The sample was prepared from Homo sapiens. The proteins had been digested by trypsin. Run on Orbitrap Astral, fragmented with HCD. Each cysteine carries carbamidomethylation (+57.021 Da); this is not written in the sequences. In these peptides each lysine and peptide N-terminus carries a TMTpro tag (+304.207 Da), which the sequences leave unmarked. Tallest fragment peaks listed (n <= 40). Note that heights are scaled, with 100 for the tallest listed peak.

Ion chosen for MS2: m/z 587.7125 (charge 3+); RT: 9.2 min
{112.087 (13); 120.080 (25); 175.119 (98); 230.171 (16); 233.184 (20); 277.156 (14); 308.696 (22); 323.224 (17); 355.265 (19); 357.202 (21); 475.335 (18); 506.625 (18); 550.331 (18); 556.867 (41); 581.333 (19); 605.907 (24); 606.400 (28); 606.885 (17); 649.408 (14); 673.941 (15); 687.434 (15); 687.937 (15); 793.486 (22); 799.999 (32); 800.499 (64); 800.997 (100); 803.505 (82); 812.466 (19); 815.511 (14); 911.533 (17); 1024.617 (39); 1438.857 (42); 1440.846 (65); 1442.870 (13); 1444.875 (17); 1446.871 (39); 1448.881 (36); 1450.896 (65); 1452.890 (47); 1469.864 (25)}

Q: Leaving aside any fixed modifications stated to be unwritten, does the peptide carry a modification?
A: No modifications to list.

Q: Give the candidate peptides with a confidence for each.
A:
1. KLVYVYLVR 0.99

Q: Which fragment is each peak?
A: 175.119 -> y1; 556.867 -> b4²⁺; 1024.617 -> y8; 606.400 -> b5²⁺; 812.466 -> y6; 550.331 -> y4; 475.335 -> b3²⁺; 911.533 -> y7; 687.937 -> b6²⁺; 649.408 -> y5; 112.087 -> Imm-R-NH3

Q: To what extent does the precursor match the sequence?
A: We calculate m/z 587.7143, so the error is -3.0 ppm.

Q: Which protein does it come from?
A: AP-3 complex subunit beta-1 (AP3B1, O00203), residues 96 to 104; number of other genes with the same peptide: 1.

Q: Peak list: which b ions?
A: b3, b4, b5 and b6.